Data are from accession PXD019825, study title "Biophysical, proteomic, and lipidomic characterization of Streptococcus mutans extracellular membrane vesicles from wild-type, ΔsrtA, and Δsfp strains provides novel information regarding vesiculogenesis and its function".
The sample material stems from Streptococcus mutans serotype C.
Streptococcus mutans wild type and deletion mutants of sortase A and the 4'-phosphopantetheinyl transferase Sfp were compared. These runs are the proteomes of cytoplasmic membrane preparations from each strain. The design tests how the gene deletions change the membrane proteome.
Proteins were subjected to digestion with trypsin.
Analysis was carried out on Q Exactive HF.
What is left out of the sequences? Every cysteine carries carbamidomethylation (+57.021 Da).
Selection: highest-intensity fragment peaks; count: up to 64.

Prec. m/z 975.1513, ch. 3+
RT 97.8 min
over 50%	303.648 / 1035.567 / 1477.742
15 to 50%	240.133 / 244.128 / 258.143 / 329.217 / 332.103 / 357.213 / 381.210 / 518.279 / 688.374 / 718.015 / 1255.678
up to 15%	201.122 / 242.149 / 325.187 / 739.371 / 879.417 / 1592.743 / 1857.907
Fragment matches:
381.210 y3 +FSK
688.374 y6 +AVH
1035.567 y9 +PHL
1477.742 y13
739.371 y13++
201.122 b2 +LS
258.143 b3 +G
357.213 b4 +V
240.133 b3-H2O
329.217 a4
244.128 internal-SGV
Peptide: LSGVVNGIDTDLFDPETDPHLAVHFSK (good)
Calculated mass: 2922.4400 Da | Precursor mass error: -2.7 ppm | Share of listed intensity explained: 66% | Organism: Streptococcus mutans | Observed mass: 2922.432 Da